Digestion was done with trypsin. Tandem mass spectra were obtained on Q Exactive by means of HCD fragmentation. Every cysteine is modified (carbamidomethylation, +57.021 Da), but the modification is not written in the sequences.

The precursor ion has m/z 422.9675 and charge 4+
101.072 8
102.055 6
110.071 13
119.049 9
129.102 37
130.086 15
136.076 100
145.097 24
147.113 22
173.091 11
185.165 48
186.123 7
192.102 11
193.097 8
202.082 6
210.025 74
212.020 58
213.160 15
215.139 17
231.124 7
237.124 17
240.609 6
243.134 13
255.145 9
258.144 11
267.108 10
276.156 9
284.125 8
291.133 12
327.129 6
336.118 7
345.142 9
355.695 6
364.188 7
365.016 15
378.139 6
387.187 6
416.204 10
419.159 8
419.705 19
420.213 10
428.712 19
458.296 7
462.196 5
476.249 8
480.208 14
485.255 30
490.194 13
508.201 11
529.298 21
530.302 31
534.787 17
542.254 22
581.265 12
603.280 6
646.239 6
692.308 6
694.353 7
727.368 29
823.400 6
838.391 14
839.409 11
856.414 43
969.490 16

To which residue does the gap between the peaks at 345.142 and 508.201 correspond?
The match is tyrosine (Y): gap 163.059, residue mass 163.063.

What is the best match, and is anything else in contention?
#1 TADGYIVIEGKHEEK [0.98]

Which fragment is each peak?
mz,ion
147.113,y1
276.156,y2
542.254,y4
727.368,y6
364.188,y6²⁺
243.134,y6³⁺
856.414,y7
428.712,y7²⁺
969.490,y8
485.255,y8²⁺
534.787,y9²⁺
173.091,b2
345.142,b4
508.201,b5
129.102,y1-H2O
130.086,y1-NH3
258.144,y2-H2O
387.187,y3-H2O
838.391,y7-H2O
419.705,y7-H2O²⁺
476.249,y8-H2O²⁺
327.129,b4-H2O
490.194,b5-H2O
603.280,b6-H2O
145.097,a2
480.208,a5
185.165,int IV-CO
186.123,int GK
213.160,int IV
267.108,int HE
336.118,int DGY
102.055,immonium E
110.071,immonium H
136.076,immonium Y

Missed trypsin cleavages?
Missed sites: 1, after K11.

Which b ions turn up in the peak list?
b2, b4 and b5.

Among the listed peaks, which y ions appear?
y1, y2, y4, y6, y7, y8 and y9.

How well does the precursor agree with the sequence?
The theoretical value, m/z 422.9677, yields a relative error of -0.5 ppm.